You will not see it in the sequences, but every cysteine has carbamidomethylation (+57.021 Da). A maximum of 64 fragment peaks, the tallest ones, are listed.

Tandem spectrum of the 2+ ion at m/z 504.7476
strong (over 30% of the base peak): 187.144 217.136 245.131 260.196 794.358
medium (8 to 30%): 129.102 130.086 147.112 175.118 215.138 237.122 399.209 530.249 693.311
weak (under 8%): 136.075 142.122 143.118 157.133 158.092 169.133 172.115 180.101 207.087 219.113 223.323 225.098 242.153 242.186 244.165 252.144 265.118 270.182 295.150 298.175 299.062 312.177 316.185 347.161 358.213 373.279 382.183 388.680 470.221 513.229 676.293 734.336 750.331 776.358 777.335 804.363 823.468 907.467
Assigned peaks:
136.075: Imm-Y
158.092: y1-NH3
175.118: y1
187.144: a2
207.087: internal SH-H2O
215.138: b2
225.098: internal SH
237.122: internal TY-CO
265.118: internal TY
295.150: y2-NH3
298.175: b3-H2O
312.177: y2
316.185: b3
347.161: y5^2+
382.183: y3-NH3
388.680: y6-H2O^2+
399.209: y3
530.249: y4
693.311: y5
777.335: y6-NH3
794.358: y6
Ranked matches: {"TLTYMSHR": "99%"}
Calculated monoisotopic mass: 1007.4859 Da | Backbone bonds with an ion: 6 of 7 | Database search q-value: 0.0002 | From protein: Polycomb protein Suz12 (Suz12, Q80U70) | Residues: 116-123 | Organism: Mus musculus | Precursor neutral mass: 1007.481 Da

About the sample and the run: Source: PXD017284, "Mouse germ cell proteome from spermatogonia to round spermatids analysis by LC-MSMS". The biological material was derived from Mus musculus. The sample: material: male germ cells; fraction: fraction 4. Digestion: trypsin. Data were collected with HCD fragmentation on Q Exactive HF.